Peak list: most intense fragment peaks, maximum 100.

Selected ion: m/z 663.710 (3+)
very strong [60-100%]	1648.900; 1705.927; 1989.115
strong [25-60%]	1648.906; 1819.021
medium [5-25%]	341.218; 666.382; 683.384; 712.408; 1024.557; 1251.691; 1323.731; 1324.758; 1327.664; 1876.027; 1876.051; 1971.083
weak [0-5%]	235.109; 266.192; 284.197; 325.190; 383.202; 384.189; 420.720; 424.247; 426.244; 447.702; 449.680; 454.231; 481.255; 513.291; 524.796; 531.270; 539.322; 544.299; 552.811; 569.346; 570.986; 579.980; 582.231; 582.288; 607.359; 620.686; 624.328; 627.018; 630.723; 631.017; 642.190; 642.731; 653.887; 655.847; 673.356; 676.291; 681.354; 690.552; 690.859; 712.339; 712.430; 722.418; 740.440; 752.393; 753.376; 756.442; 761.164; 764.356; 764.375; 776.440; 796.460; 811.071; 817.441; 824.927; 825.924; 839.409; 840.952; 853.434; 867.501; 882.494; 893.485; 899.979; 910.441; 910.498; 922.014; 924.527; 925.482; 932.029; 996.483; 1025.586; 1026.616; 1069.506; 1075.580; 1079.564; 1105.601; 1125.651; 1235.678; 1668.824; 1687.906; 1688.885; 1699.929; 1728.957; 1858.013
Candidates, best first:
#1 LGLGPEVAQVTGALPRPEGK | secure, 99%
Molecular formula: C88H149N25O27
Calculated monoisotopic mass: 1988.1055 Da
Explained intensity: 63%
Bond coverage: 13 of 19
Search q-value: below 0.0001
Observed mass: 1988.108 Da
Fragment assignments:
mz,ion
266.192,b_3-H2O
284.197,b_3
325.190,int GLGP
341.218,b_4
383.202,int RPE
513.291,y_10²⁺
666.382,b_7
683.384,y_6
776.440,y_15²⁺
796.460,y_7
867.501,y_8
893.485,b_18²⁺
922.014,b_19²⁺
924.527,y_9
1025.586,y_10
1105.601,b_12-NH3
1235.678,y_12-NH3
1323.731,y_13
1648.900,y_16
1687.906,y_17-H2O
1688.885,y_17-NH3
1705.927,y_17
1819.021,y_18
1858.013,y_19-H2O
1876.027,y_19
1989.115,parent

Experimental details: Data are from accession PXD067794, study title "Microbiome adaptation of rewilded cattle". The sample was sourced from Bos taurus. Experimental condition: material: feces; setting: rewilded free-ranging herd, forest and coastal foraging; extract: microbial cell protein, in-gel tryptic digest. The peptides result from digestion with trypsin. Spectrometer: timsTOF Pro.